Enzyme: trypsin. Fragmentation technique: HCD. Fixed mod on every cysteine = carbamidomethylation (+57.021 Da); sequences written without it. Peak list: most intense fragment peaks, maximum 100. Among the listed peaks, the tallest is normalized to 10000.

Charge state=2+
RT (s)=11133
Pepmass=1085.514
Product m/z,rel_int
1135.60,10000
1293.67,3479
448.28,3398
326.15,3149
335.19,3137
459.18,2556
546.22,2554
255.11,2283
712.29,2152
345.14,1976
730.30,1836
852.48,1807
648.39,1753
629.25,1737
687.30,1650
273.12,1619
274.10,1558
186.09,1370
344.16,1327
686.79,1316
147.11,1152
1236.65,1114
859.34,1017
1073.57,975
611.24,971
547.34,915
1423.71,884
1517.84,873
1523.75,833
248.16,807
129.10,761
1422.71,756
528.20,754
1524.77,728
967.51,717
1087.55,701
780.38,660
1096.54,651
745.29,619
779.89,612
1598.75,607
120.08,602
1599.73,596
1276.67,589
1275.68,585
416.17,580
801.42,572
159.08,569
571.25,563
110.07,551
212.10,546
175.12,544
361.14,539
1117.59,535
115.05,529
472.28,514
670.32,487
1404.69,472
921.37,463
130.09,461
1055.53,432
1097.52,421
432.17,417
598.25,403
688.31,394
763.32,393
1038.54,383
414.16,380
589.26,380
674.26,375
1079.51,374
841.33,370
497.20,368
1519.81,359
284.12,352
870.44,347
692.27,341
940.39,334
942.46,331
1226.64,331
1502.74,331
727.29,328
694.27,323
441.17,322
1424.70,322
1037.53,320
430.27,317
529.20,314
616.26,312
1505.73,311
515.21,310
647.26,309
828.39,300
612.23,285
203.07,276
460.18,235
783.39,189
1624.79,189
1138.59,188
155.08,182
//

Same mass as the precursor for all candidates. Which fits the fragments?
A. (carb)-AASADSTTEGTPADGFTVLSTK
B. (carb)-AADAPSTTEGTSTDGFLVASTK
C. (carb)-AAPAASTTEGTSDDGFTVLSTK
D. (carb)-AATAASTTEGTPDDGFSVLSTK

The answer is A.

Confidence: near certain
Assigned peaks: 1135.60 y11, 1293.67 y13, 448.28 y4, 326.15 b4-18, 335.19 y3, 459.18 b5, 546.22 b6, 255.11 b3-18, 345.14 int(ASAD), 730.30 b8-18, 852.48 y8, 648.39 y6, 629.25 b7-18, 273.12 b3, 274.10 int(SAD), 186.09 b2, 344.16 b4, 147.11 y1, 1236.65 y12, 859.34 b9-18, 547.34 y5, 1423.71 y14 iso1, 1523.75 y15, 248.16 y2, 129.10 y1-18, 1422.71 y14, 528.20 b6-18, 967.51 y9, 120.08 immonium F, 159.08 int(AS), 361.14 int(SADS), 1117.59 y11-18, 115.05 b1, 1404.69 y14-18, 130.09 y1-17, 1038.54 y10, 589.26 int(PADGFT), 284.12 int(PAD), 441.17 b5-18, 430.27 y4-18, 647.26 b7, 203.07 int(DS)